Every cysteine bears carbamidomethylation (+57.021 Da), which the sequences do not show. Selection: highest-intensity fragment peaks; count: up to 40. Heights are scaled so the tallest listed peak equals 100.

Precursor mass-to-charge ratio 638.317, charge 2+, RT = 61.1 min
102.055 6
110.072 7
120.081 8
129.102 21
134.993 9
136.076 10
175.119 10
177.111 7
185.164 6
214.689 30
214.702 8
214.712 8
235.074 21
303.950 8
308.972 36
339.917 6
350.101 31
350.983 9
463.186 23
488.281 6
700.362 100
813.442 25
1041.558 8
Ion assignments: 102.055 [imm(E)] | 175.119 [y1] | 235.074 [b2] | 350.101 [b3] | 463.186 [b4] | 488.281 [y4] | 700.362 [y6] | 813.442 [y7] | 1041.558 [y9]
Peptide call: M(+15.99)SDLIPDEALR, 99%
Modifications: oxidation on M1; Calculated monoisotopic mass: 1274.6177 Da; Explained intensity: 57%; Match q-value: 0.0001; Protein match: E3 SUMO-protein ligase NSE2 (Nsmce2, Q91VT1); Position in protein: 222-232; Measured neutral mass: 1274.619 Da; Order not fixed by the main ion series: M1-S2, P6-D7, E8-L10

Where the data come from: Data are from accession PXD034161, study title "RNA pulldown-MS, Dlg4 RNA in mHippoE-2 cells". Species: Mus musculus. The study seeks RNA-binding proteins that prefer m6A-modified RNA, using a biotinylated RNA bait from a known m6A site in the Dlg4 (PSD-95) mRNA 3'-UTR. Lysates of a mouse hippocampal cell line were pulled down with m6A-RNA, unmodified A-RNA or no RNA, and the eluates were compared by proteomics. Experimental condition: strain: mHippoE-2; material: hippocampal cell line lysate; extract: RNA pulldown, streptavidin-agarose, biotin elution. The enzyme used for digestion was trypsin. Instrument used: Q Exactive HF.